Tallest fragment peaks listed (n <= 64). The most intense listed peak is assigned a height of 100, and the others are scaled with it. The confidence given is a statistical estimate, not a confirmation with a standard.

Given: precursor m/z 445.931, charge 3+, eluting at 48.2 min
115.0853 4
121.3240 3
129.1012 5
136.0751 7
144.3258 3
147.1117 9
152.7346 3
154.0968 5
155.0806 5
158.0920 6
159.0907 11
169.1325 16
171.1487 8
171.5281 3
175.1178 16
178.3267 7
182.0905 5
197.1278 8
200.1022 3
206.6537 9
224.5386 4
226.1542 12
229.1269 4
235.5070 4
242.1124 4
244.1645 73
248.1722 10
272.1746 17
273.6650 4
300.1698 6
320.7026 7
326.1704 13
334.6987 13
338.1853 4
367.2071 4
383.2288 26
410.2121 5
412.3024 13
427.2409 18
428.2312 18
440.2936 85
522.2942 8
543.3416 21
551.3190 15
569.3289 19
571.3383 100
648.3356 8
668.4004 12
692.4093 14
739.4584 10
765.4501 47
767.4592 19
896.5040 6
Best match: LRAVMPVEPVPK (high)
Cleavages seen: 7 of 11
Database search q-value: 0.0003
Precursor neutral mass: 1334.771 Da
Order not shown by the fragments: L1-V4, P9-V10
Explained peaks: 129.1012 = y1-H2O | 147.1117 = y1 | 169.1325 = internal PV-CO | 197.1278 = internal PV | 226.1542 = y2-H2O | 244.1645 = y2 | 326.1704 = internal PVE | 334.6987 = b6++ | 383.2288 = y7++ | 412.3024 = a4 | 440.2936 = b4 | 522.2942 = internal PVEPV | 543.3416 = a5 | 551.3190 = y5-H2O | 569.3289 = y5 | 571.3383 = b5 | 765.4501 = y7 | 767.4592 = b7 | 896.5040 = b8

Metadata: Species in the dataset: Yarrowia lipolytica and Rhodotorula toruloides. Conditions of this sample: strain: IFO0880; material: cells; method: label-free data-dependent acquisition, Orbitrap Fusion Lumos. Cleavage enzyme: trypsin. Fragmentation mode: HCD.